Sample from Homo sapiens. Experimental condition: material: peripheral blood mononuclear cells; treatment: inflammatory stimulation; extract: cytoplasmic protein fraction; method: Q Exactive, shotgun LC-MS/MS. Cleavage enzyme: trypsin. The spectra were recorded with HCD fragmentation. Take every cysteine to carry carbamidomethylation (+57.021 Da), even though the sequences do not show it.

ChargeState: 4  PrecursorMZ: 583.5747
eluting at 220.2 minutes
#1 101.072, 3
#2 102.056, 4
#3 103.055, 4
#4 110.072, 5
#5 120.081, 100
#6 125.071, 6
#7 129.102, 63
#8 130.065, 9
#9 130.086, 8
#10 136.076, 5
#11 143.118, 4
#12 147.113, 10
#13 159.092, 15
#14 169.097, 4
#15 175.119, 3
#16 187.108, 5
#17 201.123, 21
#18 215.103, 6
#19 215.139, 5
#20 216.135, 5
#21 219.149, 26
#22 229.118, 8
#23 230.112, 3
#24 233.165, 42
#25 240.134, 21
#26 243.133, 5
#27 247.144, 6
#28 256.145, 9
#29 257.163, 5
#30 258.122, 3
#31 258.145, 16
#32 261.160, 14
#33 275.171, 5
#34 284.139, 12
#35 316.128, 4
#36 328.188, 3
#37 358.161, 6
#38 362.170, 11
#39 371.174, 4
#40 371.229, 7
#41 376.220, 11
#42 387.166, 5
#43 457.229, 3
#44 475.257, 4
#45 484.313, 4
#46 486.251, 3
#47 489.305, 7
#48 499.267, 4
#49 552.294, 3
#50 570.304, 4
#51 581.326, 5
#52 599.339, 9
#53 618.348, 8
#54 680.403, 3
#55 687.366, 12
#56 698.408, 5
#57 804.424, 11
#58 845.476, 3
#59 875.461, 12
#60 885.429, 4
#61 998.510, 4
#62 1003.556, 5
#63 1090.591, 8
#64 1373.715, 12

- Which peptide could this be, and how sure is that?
  IFVDIEKLPWSKAWELTQK (confidence 0.99)

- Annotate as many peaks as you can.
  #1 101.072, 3 imm(Q)
#2 102.056, 4 imm(E)
#3 103.055, 4 ?
#4 110.072, 5 ?
#5 120.081, 100 imm(F)
#6 125.071, 6 ?
#7 129.102, 63 y1-H2O
#8 130.065, 9 ?
#9 130.086, 8 y1-NH3
#10 136.076, 5 ?
#11 143.118, 4 ?
#12 147.113, 10 y1
#13 159.092, 15 imm(W)
#14 169.097, 4 ?
#15 175.119, 3 ?
#16 187.108, 5 int. VD-CO
#17 201.123, 21 int. DI-CO
#18 215.103, 6 int. VD
#19 215.139, 5 int. LT
#20 216.135, 5 int. SK
#21 219.149, 26 int. FV-CO
#22 229.118, 8 int. DI
#23 230.112, 3 int. TQ
#24 233.165, 42 a2
#25 240.134, 21 ?
#26 243.133, 5 int. IE
#27 247.144, 6 int. FV
#28 256.145, 9 int. PW-CO
#29 257.163, 5 y2-H2O
#30 258.122, 3 int. AW
#31 258.145, 16 y2-NH3
#32 261.160, 14 b2
#33 275.171, 5 y2
#34 284.139, 12 int. PW
#35 316.128, 4 int. WE
#36 328.188, 3 int. VDI
#37 358.161, 6 int. DIE
#38 362.170, 11 int. FVD
#39 371.174, 4 int. PWS
#40 371.229, 7 int. IEK
#41 376.220, 11 y3
#42 387.166, 5 int. AWE
#43 457.229, 3 int. VDIE
#44 475.257, 4 b4
#45 484.313, 4 int. IEKL
#46 486.251, 3 ?
#47 489.305, 7 y4
#48 499.267, 4 int. PWSK
#49 552.294, 3 ?
#50 570.304, 4 int. PWSKA
#51 581.326, 5 ?
#52 599.339, 9 ?
#53 618.348, 8 y5
#54 680.403, 3 ?
#55 687.366, 12 y11^2+
#56 698.408, 5 ?
#57 804.424, 11 y6
#58 845.476, 3 b7
#59 875.461, 12 y7
#60 885.429, 4 ?
#61 998.510, 4 ?
#62 1003.556, 5 y8
#63 1090.591, 8 y9
#64 1373.715, 12 y11